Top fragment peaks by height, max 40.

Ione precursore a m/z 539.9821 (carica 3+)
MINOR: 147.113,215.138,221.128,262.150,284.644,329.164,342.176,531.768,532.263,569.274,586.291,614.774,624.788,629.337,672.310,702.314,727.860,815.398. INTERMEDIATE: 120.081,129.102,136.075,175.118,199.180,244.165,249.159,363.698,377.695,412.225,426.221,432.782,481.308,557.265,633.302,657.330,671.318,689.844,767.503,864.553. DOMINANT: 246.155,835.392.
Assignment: RGDKEAPPPVLLTPK (prob. 90%)
Molecular formula: C73H124N20O21
Residues the ladder does not order: R1-E5, P9-T13
Fragment assignments: b7 2+ (377.695), y8 (864.553), b6 (657.330), y2 (244.165), y7 (767.503), y9 2+ (481.308), y8 2+ (432.782), y1-H2O (129.102), b8 2+ (426.221), b6 2+ (329.164), a6 (629.337), y1 (147.113), b5 (586.291), b5-H2O 2+ (284.644)

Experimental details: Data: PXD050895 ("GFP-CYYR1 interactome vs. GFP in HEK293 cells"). The origin of the sample is Homo sapiens. Conditions of this sample: strain: HEK293; material: cell lysate; extract: GFP-Trap affinity pull-down. The digesting enzyme was trypsin. How were the spectra acquired? On Q Exactive HF-X, using HCD.